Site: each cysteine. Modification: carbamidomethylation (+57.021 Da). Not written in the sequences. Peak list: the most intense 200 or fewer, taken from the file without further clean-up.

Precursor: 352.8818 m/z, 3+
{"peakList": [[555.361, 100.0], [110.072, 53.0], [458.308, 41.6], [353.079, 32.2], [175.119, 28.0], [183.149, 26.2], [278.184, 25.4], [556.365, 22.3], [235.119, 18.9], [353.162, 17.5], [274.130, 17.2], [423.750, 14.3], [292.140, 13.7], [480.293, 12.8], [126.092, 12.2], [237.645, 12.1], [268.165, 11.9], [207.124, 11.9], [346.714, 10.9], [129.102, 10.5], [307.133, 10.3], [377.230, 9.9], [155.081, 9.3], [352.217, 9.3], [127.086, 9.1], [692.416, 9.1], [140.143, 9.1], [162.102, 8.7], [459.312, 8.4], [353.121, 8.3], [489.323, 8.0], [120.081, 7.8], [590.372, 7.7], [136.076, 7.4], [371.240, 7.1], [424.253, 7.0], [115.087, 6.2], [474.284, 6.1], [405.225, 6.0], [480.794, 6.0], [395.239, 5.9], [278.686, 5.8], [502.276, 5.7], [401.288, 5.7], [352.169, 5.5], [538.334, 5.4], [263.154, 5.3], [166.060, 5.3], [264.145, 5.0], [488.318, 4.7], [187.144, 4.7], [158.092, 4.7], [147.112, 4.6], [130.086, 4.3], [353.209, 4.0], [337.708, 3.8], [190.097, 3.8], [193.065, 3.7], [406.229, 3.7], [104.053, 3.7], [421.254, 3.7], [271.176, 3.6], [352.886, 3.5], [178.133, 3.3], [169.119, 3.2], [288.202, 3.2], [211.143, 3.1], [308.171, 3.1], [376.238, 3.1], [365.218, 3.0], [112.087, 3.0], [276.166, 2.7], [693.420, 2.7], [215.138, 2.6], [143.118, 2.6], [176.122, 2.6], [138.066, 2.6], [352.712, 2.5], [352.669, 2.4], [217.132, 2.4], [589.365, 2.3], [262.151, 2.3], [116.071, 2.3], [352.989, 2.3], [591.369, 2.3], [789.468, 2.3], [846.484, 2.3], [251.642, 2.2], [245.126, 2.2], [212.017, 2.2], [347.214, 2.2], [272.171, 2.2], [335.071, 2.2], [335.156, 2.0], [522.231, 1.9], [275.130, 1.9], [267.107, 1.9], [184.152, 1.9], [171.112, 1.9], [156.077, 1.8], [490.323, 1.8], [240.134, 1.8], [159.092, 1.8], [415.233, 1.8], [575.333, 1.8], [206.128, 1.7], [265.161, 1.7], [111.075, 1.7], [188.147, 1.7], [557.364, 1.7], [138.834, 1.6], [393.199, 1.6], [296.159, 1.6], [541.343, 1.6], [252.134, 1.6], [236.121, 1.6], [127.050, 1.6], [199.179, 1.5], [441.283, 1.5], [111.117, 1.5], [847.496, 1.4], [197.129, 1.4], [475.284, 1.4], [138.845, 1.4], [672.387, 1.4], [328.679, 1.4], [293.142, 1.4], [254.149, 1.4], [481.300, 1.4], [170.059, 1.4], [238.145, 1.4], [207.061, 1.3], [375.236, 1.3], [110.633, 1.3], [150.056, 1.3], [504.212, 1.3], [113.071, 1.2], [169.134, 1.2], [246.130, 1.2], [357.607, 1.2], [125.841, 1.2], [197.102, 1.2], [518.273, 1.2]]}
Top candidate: PLGPHPGLLR
Probability correct: 99%
Theoretical neutral mass: 1055.6240 Da
Mass error: -0.4 ppm
Share of listed intensity explained: 59%
Protein: Sirohydrochlorin chelatase (SCO1858, Q93RW8)
Protein positions: 104-113
Fragment annotation: 110.072 imm. H, 111.075 imm. H+i, 112.087 imm. R-NH3, 127.086 GP-CO internal, 143.118 LG-CO internal, 155.081 GP internal, 158.092 y1-NH3, 171.112 LG internal, 175.119 y1, 176.122 y1+i, 183.149 a2, 184.152 a2+i, 207.124 PH-CO internal, 211.143 b2, 235.119 PH internal, 236.121 PH internal+i, 251.642 b5^2, 268.165 b3, 271.176 y2-NH3, 278.184 y5^2, 278.686 y5^2+i, 288.202 y2, 292.140 GPH internal, 293.142 GPH internal+i, 328.679 b7^2, 346.714 y6^2, 347.214 y6^2+i, 365.218 b4, 395.239 y7^2, 401.288 y3, 405.225 LGPH internal, 415.233 y8-NH3^2, 423.750 y8^2, 424.253 y8^2+i, 441.283 y4-NH3, 458.308 y4, 459.312 y4+i, 474.284 a5, 475.284 a5+i, 480.293 y9^2, 480.794 y9^2+i, 481.300 y9^2+2i, 502.276 b5, 538.334 y5-NH3, 555.361 y5, 556.365 y5+i, 557.364 y5+2i, 692.416 y6, 693.420 y6+i, 789.468 y7, 846.484 y8

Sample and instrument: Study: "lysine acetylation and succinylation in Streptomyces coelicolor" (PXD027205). Taxonomy: Streptomyces coelicolor. The sample: strain: M145; material: mycelium cells; medium: TSB with 50 mM glucose; time: log phase, 2 days. Digestion: trypsin. Acquired on Q Exactive HF-X with HCD.